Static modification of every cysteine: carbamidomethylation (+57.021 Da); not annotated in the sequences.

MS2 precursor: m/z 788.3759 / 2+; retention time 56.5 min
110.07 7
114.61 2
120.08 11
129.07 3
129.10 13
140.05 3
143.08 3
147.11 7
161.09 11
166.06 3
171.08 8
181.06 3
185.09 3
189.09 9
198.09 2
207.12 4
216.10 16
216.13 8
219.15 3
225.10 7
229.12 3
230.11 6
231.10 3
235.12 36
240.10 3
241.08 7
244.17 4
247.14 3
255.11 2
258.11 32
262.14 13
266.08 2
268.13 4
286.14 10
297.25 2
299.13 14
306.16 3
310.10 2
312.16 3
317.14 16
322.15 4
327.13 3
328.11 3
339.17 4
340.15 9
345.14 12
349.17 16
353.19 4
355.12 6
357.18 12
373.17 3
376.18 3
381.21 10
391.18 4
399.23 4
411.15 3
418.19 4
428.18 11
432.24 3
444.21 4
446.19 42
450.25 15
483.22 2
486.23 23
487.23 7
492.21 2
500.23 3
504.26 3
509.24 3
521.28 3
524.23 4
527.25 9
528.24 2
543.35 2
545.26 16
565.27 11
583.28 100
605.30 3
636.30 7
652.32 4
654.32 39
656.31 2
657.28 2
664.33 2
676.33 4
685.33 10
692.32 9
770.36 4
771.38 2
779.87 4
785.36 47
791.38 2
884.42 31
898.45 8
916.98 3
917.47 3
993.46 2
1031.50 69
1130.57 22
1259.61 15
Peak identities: 110.07 = immonium H; 120.08 = immonium F; 161.09 = a2+; 171.08 = b2-H2O+; 189.09 = b2+; 198.09 = internal SQ-H2O; 207.12 = internal PH-CO; 216.10 = internal SQ; 216.13 = internal SK; 219.15 = internal VF-CO; 225.10 = internal HS; 229.12 = internal EV; 230.11 = internal QE-CO; 235.12 = internal PH; 240.10 = internal QE-H2O; 247.14 = internal VF; 258.11 = internal QE; 262.14 = y2+; 299.13 = b3-H2O+; 306.16 = internal APH; 317.14 = b3+; 322.15 = internal PHS; 327.13 = internal SQE-H2O; 339.17 = internal QEV-H2O; 345.14 = internal SQE; 349.17 = y3+; 353.19 = internal HSK; 357.18 = internal QEV; 376.18 = internal EVF; 418.19 = a4+; 428.18 = b4-H2O+; 444.21 = internal SQEV; 446.19 = b4+; 450.25 = internal PHSK; 486.23 = y4+; 527.25 = b5-H2O+; 545.26 = b5+; 565.27 = y5-H2O+; 583.28 = y5+; 636.30 = y6-H2O+; 654.32 = y6+; 664.33 = a6+; 685.33 = y12-H2O++; 692.32 = b6+; 779.87 = p-NH3++; 785.36 = y7+; 791.38 = b7+; 884.42 = y8+; 993.46 = b9+; 1031.50 = y9+; 1130.57 = y10+; 1259.61 = y11+
Suggested sequence: TSQEVFVMAPHSKD
Confidence: firm, 99%
Formula: C68H106N18O23S
Mass error: -1.7 ppm
Bond coverage: 11 of 13
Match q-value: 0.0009
Source protein: Vitellogenin (NEMVEDRAFT_v1g205229, A7S177)
Position in protein: 1014-1027
Measured neutral mass: 1574.737 Da
Cleavage: one end was not made by the enzyme
Residues the ladder does not order: T1-S2, K13-D14

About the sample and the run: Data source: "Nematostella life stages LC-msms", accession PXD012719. Derived from Nematostella vectensis. Peptides were generated by digestion with trypsin. The instrument was Q Exactive, and the fragmentation method was HCD.